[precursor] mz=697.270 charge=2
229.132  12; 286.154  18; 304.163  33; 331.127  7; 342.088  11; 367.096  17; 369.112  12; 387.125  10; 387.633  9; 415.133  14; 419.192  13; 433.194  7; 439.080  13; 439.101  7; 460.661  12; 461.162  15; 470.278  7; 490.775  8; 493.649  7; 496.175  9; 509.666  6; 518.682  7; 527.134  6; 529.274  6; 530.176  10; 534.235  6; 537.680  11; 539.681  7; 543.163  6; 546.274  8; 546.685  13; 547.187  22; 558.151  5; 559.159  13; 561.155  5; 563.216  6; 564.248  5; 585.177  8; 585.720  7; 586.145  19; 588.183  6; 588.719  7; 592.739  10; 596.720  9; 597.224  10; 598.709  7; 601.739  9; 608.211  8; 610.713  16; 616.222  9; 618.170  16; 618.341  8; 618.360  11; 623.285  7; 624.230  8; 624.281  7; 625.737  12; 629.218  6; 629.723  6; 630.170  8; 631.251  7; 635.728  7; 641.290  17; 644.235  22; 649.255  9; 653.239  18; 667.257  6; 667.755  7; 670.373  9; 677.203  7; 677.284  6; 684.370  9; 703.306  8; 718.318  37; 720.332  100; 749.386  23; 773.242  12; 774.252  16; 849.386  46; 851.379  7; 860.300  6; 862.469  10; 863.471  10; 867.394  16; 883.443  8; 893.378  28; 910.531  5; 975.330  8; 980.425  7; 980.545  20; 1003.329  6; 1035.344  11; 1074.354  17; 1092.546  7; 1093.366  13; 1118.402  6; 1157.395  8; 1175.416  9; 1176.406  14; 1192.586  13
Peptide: GTVTDFPGFDER + an iron(III) ion in place of three protons (+52.911 Da) (site open)
Assignment confidence: fairly high
From protein: Annexin A5 (ANXA5, P08758)
Neutral mass: 1392.525 Da
Assigned peaks:
m/z 720.332: y6
m/z 849.386: y7-H2O
m/z 304.163: y2
m/z 286.154: y2-H2O
m/z 867.394: y7
m/z 419.192: y3
m/z 1035.344: y8
m/z 975.330: b9
m/z 703.306: y6-NH3
m/z 623.285: y5
m/z 527.134: b5
m/z 509.666: y8-NH3++

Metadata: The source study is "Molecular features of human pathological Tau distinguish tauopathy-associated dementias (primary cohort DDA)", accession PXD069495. Sample source (organism): Homo sapiens. Sample conditions: material: cerebral cortex; clinical group: Alzheimer disease; extract: sarkosyl-insoluble fraction. The peptides come from proteins digested with trypsin. Recorded on timsTOF Pro.